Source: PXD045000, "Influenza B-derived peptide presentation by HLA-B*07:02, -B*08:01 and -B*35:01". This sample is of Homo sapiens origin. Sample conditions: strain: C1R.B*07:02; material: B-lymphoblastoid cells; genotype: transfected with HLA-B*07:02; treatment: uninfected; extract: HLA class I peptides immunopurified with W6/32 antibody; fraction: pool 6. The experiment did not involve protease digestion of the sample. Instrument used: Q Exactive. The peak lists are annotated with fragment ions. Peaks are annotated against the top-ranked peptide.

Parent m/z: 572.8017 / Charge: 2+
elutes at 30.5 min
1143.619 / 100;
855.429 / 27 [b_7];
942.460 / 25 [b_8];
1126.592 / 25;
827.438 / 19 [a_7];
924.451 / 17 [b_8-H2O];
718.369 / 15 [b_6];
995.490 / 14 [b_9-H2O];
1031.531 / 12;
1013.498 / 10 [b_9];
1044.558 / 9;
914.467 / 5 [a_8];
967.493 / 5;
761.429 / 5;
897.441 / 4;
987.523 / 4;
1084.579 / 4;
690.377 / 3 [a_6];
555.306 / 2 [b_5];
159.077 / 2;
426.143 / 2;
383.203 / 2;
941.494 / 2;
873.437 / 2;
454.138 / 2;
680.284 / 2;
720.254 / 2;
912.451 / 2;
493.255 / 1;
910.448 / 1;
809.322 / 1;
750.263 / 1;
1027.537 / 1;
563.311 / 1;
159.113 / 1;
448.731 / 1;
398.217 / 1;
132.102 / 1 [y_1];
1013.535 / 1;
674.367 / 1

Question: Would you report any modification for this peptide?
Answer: None to report.

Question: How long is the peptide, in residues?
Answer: The peptide is 10 residues long.

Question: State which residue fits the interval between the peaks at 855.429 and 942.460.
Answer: The difference is 87.031, which corresponds to serine (S), residue mass 87.032.

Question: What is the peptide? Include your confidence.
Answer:
#1 MPRGIYHSAL, almost certain, 99%

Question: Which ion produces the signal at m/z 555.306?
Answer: m/z 555.306 is b_5: the first 5 residues (MPRGI), charge 1+.

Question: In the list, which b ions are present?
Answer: b5, b6, b7, b8 and b9.